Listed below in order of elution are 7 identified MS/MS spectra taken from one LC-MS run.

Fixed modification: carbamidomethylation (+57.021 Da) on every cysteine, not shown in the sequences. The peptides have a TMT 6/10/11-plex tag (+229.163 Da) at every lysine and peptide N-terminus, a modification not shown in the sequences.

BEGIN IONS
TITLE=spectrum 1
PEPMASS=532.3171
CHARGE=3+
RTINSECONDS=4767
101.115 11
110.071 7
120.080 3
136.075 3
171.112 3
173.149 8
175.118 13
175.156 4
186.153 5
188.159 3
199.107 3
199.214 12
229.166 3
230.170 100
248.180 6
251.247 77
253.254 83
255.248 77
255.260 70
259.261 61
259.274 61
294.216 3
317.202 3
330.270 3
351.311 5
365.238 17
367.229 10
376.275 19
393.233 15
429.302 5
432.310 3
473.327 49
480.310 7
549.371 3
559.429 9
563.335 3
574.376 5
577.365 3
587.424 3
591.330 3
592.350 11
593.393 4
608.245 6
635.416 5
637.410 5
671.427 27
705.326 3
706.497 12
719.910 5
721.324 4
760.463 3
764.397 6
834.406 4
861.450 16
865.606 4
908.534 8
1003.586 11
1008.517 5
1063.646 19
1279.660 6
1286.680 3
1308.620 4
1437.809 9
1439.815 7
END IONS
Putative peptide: KFPGDSEK 90%
Molecular formula: C64[13C]12H122N13[15N]3O20 | Monoisotopic mass: 1593.9335 Da | Mass error: -2.5 ppm | Intensity explained: 21% | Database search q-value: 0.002
What each peak is: imm F 120.080, whole tag 230.170, b1²⁺ 294.216, y1 376.275, a1 559.429, b1 587.424, y3 592.350, a2 706.497, y5 764.397, y6 861.450, b5 1003.586, y7 1008.517

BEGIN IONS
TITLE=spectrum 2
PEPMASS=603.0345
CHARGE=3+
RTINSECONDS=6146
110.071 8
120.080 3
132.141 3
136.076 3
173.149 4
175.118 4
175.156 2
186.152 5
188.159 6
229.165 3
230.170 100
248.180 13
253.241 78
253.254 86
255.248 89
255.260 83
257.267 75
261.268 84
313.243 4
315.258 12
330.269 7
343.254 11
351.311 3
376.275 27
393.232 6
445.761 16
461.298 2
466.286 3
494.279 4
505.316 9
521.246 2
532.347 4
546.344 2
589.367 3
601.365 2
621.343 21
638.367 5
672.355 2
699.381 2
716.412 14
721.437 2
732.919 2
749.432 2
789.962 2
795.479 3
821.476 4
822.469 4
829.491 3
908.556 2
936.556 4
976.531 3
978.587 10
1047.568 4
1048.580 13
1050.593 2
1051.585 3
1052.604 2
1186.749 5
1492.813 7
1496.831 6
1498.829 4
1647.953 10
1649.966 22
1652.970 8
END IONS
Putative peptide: LYDKINPEK 90%
Molecular formula: C75[13C]12H142N15[15N]3O22 | Monoisotopic mass: 1806.0860 Da | Mass error: -2.4 ppm | Intensity explained: 23% | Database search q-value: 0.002
What each peak is: imm Y 136.076, whole tag 230.170, a1 315.258, b1 343.254, y1 376.275, y2 505.316, b5²⁺ 546.344, b3 621.343, y4-NH3 699.381, y4 716.412, y8²⁺ 732.919, y5 829.491, b4 978.587, y6 1186.749

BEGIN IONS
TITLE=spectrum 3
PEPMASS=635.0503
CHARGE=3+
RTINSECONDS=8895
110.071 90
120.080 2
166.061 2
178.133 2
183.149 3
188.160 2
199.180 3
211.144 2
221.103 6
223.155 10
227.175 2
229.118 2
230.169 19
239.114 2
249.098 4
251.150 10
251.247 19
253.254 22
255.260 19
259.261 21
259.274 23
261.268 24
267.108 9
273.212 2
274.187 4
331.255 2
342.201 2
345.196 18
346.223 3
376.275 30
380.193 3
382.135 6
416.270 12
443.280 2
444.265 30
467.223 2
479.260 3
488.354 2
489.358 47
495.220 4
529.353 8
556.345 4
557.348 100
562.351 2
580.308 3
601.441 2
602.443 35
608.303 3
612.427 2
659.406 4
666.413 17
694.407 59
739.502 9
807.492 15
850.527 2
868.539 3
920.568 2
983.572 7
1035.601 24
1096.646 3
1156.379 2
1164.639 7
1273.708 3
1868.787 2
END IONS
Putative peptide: DVLHLLDEHLLK 99%
Molecular formula: C82[13C]8H149N19[15N]2O23 | Monoisotopic mass: 1902.1344 Da | Mass error: -2.8 ppm | Intensity explained: 76% | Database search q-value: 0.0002
What each peak is: imm H 110.071, internal LL-CO 199.180, internal LH-CO 223.155, internal LL 227.175, internal LD 229.118, whole tag 230.169, internal EH-CO 239.114, internal EH-H2O 249.098, internal LH 251.150, internal EH 267.108, internal LLD 342.201, b1 345.196, y1 376.275, internal EHL 380.193, internal DEH 382.135, a2 416.270, b2 444.265, internal HLLD 479.260, y2 489.358, internal LDEH 495.220, a3 529.353, b3 557.348, y3 602.443, a4 666.413, b4 694.407, y4 739.502, b5 807.492, y5-H2O 850.527, y5 868.539, b6 920.568, y6 983.572, b7 1035.601, y7 1096.646, b8 1164.639

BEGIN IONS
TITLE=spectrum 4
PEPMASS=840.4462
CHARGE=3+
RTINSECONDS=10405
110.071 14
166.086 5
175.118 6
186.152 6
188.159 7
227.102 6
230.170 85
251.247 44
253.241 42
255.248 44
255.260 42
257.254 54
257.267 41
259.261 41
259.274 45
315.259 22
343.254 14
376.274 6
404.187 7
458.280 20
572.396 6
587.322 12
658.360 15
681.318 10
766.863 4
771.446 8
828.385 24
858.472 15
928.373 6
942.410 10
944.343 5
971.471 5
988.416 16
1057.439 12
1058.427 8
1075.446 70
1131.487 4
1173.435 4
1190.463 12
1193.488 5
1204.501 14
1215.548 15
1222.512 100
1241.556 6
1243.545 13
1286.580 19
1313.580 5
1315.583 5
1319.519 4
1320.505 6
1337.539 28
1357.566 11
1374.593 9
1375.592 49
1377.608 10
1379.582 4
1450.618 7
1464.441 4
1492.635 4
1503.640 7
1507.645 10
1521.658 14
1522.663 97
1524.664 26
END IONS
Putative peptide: IEDAISLVNNIHPELLDNDR 90%
Molecular formula: C106[13C]4H180N29[15N]O37 | Monoisotopic mass: 2518.3230 Da | Mass error: -2.5 ppm | Intensity explained: 16% | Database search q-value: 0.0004
What each peak is: imm H 110.071, y1 175.118, whole tag 230.170, a1 315.259, b1 343.254, y3 404.187, b3 587.322, b4 658.360, b5 771.446, b6 858.472, y8 971.471

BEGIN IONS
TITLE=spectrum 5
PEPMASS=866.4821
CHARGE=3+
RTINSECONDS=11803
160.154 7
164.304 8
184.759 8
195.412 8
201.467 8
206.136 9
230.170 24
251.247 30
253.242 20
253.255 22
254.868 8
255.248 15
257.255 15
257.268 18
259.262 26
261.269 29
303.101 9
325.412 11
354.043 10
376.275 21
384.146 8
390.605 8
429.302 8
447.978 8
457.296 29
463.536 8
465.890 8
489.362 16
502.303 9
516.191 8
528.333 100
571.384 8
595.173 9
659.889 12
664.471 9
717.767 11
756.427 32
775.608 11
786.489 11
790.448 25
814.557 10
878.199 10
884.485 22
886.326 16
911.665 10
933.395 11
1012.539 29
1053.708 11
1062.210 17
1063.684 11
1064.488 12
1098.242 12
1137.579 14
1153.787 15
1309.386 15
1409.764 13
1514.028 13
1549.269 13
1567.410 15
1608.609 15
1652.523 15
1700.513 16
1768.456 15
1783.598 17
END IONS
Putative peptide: VGAAPMQQLINAGIDVGEDLK 90%
Molecular formula: C108[13C]8H195N27[15N]2O35S | Monoisotopic mass: 2596.4300 Da | Mass error: -2.1 ppm | Intensity explained: 31% | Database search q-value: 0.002
What each peak is: whole tag 230.170, y1 376.275, a3 429.302, b3 457.296, y2 489.362, b4 528.333, b6 756.427, y5 790.448, b7 884.485, b8 1012.539

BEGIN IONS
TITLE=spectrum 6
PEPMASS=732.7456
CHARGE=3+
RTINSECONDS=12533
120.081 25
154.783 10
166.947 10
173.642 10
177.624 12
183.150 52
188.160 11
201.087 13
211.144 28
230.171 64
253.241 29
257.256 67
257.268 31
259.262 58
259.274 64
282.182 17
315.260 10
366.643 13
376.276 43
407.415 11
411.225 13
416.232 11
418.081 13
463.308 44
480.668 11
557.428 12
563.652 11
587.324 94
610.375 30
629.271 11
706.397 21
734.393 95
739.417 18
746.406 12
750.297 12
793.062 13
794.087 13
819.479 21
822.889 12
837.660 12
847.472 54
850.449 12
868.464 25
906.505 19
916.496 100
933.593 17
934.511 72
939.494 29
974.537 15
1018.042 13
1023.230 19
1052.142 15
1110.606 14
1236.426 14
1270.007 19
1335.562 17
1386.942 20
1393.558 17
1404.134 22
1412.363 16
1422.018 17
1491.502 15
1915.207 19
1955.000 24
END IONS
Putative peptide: IEDFLSIPLAEEFSK 99%
Molecular formula: C97[13C]8H164N18[15N]2O30 | Monoisotopic mass: 2195.2131 Da | Mass error: +0.8 ppm | Intensity explained: 47% | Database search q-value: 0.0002
What each peak is: imm F 120.081, whole tag 230.171, internal PLA 282.182, a1 315.260, y1 376.276, internal PLAE 411.225, y2 463.308, b3 587.324, y3 610.375, a4 706.397, b4 734.393, y4 739.417, a5 819.479, b5 847.472, y5-H2O 850.449, y5 868.464, b6-H2O 916.496, b6 934.511, y6 939.494

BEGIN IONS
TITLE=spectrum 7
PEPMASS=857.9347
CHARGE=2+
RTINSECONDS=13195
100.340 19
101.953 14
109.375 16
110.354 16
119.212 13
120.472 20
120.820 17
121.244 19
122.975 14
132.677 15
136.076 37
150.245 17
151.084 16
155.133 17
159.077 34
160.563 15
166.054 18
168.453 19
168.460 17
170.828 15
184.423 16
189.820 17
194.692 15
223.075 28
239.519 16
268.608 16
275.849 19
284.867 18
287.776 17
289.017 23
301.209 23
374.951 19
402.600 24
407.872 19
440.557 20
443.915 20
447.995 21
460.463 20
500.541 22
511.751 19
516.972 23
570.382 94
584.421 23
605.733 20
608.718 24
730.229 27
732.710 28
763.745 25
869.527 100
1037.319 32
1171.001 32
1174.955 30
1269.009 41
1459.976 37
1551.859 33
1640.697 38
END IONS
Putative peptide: AVGIIADYLESMGM(ox) 90%
Molecular formula: C72[13C]4H124N15[15N]O24S2 | Monoisotopic mass: 1713.8520 Da | Mass error: +1.6 ppm | Intensity explained: 24% | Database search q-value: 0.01
What each peak is: imm Y 136.076, y2-CH4SO 159.077, y1 166.054, y2 223.075, b1 301.209, b4 570.382, b7 869.527

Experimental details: Sample origin: Mytilus galloprovincialis. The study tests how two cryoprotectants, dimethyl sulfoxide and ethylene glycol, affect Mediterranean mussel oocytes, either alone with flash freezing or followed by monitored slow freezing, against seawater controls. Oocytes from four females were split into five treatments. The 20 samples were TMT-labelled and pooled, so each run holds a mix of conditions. Conditions of this sample: material: oocytes; multiplexed conditions: seawater control, DMSO 1.5 M, ethylene glycol 1.5 M, each cryoprotectant with flash freezing or monitored slow freezing; fraction: 5. The digestion used trypsin. Instrument = LTQ Orbitrap Elite.